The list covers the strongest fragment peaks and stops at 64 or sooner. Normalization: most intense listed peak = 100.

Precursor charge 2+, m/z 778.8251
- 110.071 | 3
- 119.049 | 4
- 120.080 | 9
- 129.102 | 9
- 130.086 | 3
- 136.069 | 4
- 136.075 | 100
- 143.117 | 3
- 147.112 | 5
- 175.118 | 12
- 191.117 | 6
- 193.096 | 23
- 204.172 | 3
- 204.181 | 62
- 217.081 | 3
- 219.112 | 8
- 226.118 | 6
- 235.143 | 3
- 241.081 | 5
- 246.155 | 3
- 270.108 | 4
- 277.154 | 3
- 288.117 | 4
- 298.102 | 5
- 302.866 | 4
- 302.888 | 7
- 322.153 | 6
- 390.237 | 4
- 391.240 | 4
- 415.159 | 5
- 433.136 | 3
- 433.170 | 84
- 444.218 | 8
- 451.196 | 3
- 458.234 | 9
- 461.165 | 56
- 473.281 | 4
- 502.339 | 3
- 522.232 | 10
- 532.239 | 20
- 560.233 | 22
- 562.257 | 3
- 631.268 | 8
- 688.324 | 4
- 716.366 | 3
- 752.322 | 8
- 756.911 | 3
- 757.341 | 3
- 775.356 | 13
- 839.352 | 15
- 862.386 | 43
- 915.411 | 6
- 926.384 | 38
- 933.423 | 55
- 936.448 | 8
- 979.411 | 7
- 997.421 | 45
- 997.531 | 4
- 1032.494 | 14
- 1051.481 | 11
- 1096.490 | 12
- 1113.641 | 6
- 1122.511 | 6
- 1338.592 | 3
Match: (pyro)-QEGYVASSTEAEM(ox)R
Estimated confidence: very strong
Error: -6.7 ppm
Share of listed intensity explained: 70%
Bond coverage: 11 of 13
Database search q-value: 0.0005
Organism: Mus musculus
Residues the ladder does not order: Q1-E2, T9-E10
Peak annotations:
- 110.071 | 3 <unknown>
- 119.049 | 4 <unknown>
- 120.080 | 9 <unknown>
- 129.102 | 9 <unknown>
- 130.086 | 3 <unknown>
- 136.069 | 4 <unknown>
- 136.075 | 100 <immonium Y>
- 143.117 | 3 <unknown>
- 147.112 | 5 <unknown>
- 175.118 | 12 <y1>
- 191.117 | 6 <unknown>
- 193.096 | 23 <unknown>
- 204.172 | 3 <unknown>
- 204.181 | 62 <unknown>
- 217.081 | 3 <unknown>
- 219.112 | 8 <unknown>
- 226.118 | 6 <unknown>
- 235.143 | 3 <unknown>
- 241.081 | 5 <b2>
- 246.155 | 3 <unknown>
- 270.108 | 4 <a3>
- 277.154 | 3 <unknown>
- 288.117 | 4 <unknown>
- 298.102 | 5 <b3>
- 302.866 | 4 <unknown>
- 302.888 | 7 <unknown>
- 322.153 | 6 <y2>
- 390.237 | 4 <unknown>
- 391.240 | 4 <unknown>
- 415.159 | 5 <unknown>
- 433.136 | 3 <unknown>
- 433.170 | 84 <a4>
- 444.218 | 8 <unknown>
- 451.196 | 3 <y3>
- 458.234 | 9 <y4-CH4SO>
- 461.165 | 56 <b4>
- 473.281 | 4 <unknown>
- 502.339 | 3 <unknown>
- 522.232 | 10 <y4>
- 532.239 | 20 <a5>
- 560.233 | 22 <b5>
- 562.257 | 3 <unknown>
- 631.268 | 8 <b6>
- 688.324 | 4 <y6-CH4SO>
- 716.366 | 3 <unknown>
- 752.322 | 8 <y6>
- 756.911 | 3 <unknown>
- 757.341 | 3 <unknown>
- 775.356 | 13 <y7-CH4SO>
- 839.352 | 15 <y7>
- 862.386 | 43 <y8-CH4SO>
- 915.411 | 6 <unknown>
- 926.384 | 38 <y8>
- 933.423 | 55 <y9-CH4SO>
- 936.448 | 8 <unknown>
- 979.411 | 7 <y9-H2O>
- 997.421 | 45 <y9>
- 997.531 | 4 <unknown>
- 1032.494 | 14 <y10-CH4SO>
- 1051.481 | 11 <unknown>
- 1096.490 | 12 <y10>
- 1113.641 | 6 <unknown>
- 1122.511 | 6 <unknown>
- 1338.592 | 3 <unknown>

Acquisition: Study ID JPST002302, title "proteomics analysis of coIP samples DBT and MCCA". The sample analysed here came from Mus musculus. Sample details: genotype: wild type; treatment: anti-DBT antibody pull-down. The digest was prepared with trypsin. Mass spectrometer: Q Exactive. Fragmentation method: HCD.